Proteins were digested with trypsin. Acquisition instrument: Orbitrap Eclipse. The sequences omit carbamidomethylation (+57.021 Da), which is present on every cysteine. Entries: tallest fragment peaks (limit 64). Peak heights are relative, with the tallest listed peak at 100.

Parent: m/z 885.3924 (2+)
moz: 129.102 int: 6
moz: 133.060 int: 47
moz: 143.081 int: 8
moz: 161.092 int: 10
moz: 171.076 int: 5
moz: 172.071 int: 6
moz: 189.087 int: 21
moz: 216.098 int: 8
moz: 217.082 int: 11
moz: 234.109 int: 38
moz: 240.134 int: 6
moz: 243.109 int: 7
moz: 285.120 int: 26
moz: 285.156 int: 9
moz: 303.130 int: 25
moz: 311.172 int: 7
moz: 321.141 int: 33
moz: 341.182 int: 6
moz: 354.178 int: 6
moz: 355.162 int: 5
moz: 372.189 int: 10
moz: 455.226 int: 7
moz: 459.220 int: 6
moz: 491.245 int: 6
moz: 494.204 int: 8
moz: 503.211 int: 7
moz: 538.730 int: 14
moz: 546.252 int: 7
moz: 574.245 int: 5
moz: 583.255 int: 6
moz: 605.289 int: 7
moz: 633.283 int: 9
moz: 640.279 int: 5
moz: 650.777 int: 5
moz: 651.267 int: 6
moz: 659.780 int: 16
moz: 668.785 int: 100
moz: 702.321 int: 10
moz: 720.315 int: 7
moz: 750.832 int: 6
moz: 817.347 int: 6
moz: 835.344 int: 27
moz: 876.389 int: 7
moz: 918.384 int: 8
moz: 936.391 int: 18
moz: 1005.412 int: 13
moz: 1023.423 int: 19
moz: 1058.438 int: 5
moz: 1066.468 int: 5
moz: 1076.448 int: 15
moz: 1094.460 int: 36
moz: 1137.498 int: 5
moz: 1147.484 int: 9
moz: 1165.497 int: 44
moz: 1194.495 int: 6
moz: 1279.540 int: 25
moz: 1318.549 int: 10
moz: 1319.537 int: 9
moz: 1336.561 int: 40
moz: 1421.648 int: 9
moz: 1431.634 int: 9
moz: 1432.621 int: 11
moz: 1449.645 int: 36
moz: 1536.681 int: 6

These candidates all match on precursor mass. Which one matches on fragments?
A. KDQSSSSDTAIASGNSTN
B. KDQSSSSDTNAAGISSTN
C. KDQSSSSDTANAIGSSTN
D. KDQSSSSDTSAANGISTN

KDQSSSSDTSAANGISTN, listed as D. Looking at matched b and y ions, we get 13 for A, 13 for B, 13 for C and 23 for D.

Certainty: very high
Annotated peaks: 133.060 = y1, 143.081 = internal AA, 161.092 = internal TS-CO, 171.076 = internal TS-H2O, 172.071 = internal NG, 189.087 = internal TS, 216.098 = y2-H2O, 217.082 = y2-NH3, 234.109 = y2, 243.109 = internal ANG, 285.156 = internal NGI, 303.130 = y3-H2O, 321.141 = y3, 354.178 = b3-H2O, 355.162 = b3-NH3, 372.189 = b3, 459.220 = b4, 491.245 = y5, 503.211 = b10-H2O++, 538.730 = b11-H2O++, 546.252 = b5, 574.245 = b12-H2O++, 583.255 = b12++, 605.289 = y6, 633.283 = b6, 640.279 = b13++, 659.780 = b14-H2O++, 668.785 = b14++, 720.315 = b7, 835.344 = b8, 876.389 = parent-H2O++, 918.384 = b9-H2O, 936.391 = b9, 1005.412 = b10-H2O, 1023.423 = b10, 1066.468 = a11, 1076.448 = b11-H2O, 1094.460 = b11, 1137.498 = y12, 1147.484 = b12-H2O, 1165.497 = b12, 1279.540 = b13, 1318.549 = b14-H2O, 1319.537 = b14-NH3, 1336.561 = b14, 1421.648 = a15, 1431.634 = b15-H2O, 1432.621 = b15-NH3, 1449.645 = b15, 1536.681 = b16